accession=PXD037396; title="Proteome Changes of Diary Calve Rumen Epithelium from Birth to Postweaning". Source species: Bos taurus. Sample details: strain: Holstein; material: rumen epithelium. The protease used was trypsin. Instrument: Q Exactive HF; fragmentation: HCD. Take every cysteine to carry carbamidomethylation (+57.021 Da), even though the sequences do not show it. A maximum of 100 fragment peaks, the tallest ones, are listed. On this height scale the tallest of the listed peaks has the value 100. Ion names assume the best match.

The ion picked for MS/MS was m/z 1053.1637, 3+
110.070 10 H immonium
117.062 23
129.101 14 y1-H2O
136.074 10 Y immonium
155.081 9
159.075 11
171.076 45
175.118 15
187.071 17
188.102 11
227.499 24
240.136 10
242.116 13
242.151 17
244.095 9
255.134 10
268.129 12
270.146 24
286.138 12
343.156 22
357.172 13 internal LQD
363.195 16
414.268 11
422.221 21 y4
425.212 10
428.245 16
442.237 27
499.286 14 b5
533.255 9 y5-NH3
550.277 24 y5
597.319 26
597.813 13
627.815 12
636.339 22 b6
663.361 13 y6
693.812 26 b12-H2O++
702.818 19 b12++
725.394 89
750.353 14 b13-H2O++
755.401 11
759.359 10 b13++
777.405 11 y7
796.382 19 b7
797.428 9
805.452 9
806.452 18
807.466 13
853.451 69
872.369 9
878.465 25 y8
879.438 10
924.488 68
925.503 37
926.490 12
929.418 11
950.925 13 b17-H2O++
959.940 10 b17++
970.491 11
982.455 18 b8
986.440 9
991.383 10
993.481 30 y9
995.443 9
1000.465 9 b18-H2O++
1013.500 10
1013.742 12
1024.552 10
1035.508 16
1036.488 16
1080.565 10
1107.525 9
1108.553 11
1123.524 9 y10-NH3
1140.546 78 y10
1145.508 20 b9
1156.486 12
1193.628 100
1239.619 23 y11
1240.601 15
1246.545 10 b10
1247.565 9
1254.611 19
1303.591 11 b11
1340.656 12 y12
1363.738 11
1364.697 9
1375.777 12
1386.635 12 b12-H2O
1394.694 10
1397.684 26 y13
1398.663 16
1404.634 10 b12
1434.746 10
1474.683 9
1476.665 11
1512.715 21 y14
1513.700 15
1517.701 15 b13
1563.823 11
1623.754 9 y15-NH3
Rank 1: KGDVVHCWYTGTLQDGTVFDTNIQTSSK - 0.99
Modified residues: only the fixed ones; Chemical formula: C137H209N37O47S; Calculated monoisotopic mass: 3156.4822 Da; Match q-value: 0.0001; Source protein: Peptidyl-prolyl cis-trans isomerase FKBP3 (FKBP3, P26884); Location: 127-154; Species: Bos taurus; Precursor neutral mass: 3156.469 Da